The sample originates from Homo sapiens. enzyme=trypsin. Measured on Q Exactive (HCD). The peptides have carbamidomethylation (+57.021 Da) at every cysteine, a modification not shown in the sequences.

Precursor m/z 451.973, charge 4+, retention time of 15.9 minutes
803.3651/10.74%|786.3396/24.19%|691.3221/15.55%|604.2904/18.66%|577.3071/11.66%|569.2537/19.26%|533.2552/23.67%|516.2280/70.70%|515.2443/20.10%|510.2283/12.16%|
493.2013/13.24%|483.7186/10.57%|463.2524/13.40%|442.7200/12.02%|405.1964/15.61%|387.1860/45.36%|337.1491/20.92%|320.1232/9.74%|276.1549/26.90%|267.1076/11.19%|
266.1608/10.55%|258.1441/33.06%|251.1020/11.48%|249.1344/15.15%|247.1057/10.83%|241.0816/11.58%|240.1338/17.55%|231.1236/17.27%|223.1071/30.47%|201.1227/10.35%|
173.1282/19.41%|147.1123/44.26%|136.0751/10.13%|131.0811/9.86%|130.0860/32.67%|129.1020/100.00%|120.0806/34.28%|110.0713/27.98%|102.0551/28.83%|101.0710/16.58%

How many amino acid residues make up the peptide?
Residues: 15.

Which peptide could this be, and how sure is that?
KHEDFEKSLSAQEEK (confidence 0.99)

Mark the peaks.
Imm-Q	101.0710
Imm-E	102.0551
Imm-H	110.0713
Imm-F	120.0806
y1-H2O	129.1020
y1-NH3	130.0860
y1	147.1123
internal SL-CO	173.1282
internal SL	201.1227
b4-NH3++	247.1057
b2-NH3	249.1344
y2-H2O	258.1441
b2	266.1608
internal HE	267.1076
y2	276.1549
y3-H2O	387.1860
y3	405.1964
b4-NH3	493.2013
b4	510.2283
y4-H2O	515.2443
y4-NH3	516.2280
y4	533.2552
y5	604.2904
y6	691.3221
b6	786.3396

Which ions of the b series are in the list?
b2, b4 and b6.

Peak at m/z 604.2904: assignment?
Peak m/z 604.2904 -> y5: the last 5 residues (AQEEK), charge 1+.

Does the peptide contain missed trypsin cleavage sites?
The count is 2, after K1 and K7.

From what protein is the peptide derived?
Spectrin alpha chain, non-erythrocytic 1 (SPTAN1, Q13813), residues 508 to 522.